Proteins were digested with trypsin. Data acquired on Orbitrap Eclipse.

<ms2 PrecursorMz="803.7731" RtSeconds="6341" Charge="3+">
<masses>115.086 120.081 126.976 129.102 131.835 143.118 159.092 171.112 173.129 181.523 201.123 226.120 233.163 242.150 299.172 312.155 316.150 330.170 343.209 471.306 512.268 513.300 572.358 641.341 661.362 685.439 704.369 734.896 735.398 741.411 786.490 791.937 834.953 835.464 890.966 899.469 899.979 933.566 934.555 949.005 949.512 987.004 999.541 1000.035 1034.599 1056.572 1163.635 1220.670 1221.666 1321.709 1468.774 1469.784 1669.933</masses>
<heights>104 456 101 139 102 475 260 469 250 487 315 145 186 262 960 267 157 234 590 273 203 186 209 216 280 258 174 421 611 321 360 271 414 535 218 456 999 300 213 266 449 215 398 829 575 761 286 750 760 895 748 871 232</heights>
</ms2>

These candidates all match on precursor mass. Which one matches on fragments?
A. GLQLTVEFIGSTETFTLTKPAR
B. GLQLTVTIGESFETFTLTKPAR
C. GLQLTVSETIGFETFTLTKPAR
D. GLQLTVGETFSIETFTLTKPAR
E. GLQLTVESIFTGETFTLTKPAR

Final answer: E, GLQLTVESIFTGETFTLTKPAR.

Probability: 99%
Ion assignments: 120.08 is imm F; 143.12 is a(2); 171.11 is b(2); 173.13 is internal TV-CO; 201.12 is internal TV; 242.15 is internal LQ; 299.17 is b(3); 316.15 is internal VES; 343.21 is y(3); 471.31 is y(4); 513.30 is b(5); 572.36 is y(5); 661.36 is y(12)^2+; 685.44 is y(6); 734.90 is y(13)^2+; 735.40 is y(13)^2+ M+1; 741.41 is b(7); 786.49 is y(7); 834.95 is y(15)^2+; 890.97 is y(16)-NH3^2+; 899.47 is y(16)^2+; 933.57 is y(8); 949.01 is y(17)^2+; 949.51 is y(17)^2+ M+1; 999.54 is y(18)^2+; 1000.04 is y(18)^2+ M+1; 1034.60 is y(9); 1163.64 is y(10); 1220.67 is y(11); 1221.67 is y(11) M+1; 1321.71 is y(12); 1468.77 is y(13); 1469.78 is y(13) M+1